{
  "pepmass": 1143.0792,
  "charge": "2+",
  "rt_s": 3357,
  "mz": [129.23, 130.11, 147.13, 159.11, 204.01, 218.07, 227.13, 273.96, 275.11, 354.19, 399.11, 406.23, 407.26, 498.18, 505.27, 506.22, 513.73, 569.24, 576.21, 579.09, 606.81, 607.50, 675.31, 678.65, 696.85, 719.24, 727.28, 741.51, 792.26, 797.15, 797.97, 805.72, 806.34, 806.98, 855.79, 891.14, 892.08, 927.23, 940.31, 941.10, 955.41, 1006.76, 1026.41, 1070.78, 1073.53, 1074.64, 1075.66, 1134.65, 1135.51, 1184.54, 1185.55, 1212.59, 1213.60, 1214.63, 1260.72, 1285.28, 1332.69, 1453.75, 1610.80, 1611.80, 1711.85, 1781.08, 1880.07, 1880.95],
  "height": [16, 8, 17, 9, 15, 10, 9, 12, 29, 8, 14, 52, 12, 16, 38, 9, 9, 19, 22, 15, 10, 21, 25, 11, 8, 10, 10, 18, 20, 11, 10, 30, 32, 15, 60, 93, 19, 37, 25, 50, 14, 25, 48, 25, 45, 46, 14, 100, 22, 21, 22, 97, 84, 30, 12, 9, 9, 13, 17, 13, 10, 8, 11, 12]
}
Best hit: HLRGDVNYAWPTAEVAVMGAK (0.99)
Mods: none; Chemical formula: C102H157N29O29S; Calculated mass: 2284.1423 Da; Matched intensity: 54%; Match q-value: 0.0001; Measured neutral mass: 2284.144 Da
Peak assignments:
y1 147.13
Imm-W 159.11
y2 218.07
y3 275.11
y4 406.23
y5 505.27
y5 isotope 506.22
y6 576.21
b10++ 606.81
y7 675.31
b12-H2O++ 696.85
b13++ 741.51
b7 792.26
b14++ 806.34
b15++ 855.79
b16++ 891.14
b8 955.41
b9 1026.41
y11 1073.53
y20++ 1074.64
a10 1184.54
b10 1212.59
b10 isotope 1213.60
b14 1610.80
b14 isotope 1611.80

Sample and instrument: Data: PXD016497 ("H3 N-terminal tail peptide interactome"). Sample organism: Xenopus laevis. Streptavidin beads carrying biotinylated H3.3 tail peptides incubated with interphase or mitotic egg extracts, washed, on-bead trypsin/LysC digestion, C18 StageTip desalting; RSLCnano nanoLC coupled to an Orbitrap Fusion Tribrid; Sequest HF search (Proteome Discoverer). Sample details: material: egg extract; extract: biotinylated H3.3 N-terminal tail peptide pull-down, streptavidin beads. For digestion, trypsin was used. Fragmentation was done with HCD. Fragment tolerance: 0.5 m/z.